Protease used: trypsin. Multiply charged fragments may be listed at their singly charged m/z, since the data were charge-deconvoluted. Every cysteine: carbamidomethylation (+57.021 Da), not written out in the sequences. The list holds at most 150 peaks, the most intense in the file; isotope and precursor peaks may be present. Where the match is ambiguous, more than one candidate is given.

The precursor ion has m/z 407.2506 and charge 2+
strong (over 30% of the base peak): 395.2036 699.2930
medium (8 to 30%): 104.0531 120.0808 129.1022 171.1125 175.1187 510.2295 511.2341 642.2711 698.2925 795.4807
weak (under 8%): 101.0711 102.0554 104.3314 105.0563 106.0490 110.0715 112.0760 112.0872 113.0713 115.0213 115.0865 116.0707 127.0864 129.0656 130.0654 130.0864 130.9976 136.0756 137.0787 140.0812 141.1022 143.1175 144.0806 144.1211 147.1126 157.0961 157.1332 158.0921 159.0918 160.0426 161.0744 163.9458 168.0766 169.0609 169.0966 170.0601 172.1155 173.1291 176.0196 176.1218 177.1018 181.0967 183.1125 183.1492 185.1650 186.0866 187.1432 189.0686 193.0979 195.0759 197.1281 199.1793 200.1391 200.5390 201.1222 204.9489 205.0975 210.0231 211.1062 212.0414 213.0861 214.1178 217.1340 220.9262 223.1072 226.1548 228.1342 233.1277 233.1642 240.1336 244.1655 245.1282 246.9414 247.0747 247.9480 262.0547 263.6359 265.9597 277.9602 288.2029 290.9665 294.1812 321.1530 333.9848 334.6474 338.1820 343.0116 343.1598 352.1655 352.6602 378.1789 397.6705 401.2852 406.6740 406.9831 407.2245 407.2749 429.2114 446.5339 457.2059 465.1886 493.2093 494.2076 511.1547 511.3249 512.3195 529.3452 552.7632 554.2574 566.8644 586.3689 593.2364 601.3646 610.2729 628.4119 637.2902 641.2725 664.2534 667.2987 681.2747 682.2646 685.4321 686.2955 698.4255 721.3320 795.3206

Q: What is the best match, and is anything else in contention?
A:
  QGVQIIR [0.99]

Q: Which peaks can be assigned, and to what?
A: y1 = 175.1187, y2 = 288.2029, y3 = 401.2852, y4 = 529.3452, y5 = 628.4119, y6 = 685.4321, b2 = 186.0866, y4-NH3 = 512.3195, b2-H2O = 168.0766, b2-NH3 = 169.0609, b4-H2O = 395.2036, a1 = 101.0711, a2 = 158.0921, imm(R-NH3) = 112.0872, y1 13C = 176.1218

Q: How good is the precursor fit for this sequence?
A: Against the calculated m/z of 407.2507, the error is -0.2 ppm.

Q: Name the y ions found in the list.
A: y1, y2, y3, y4, y5 and y6.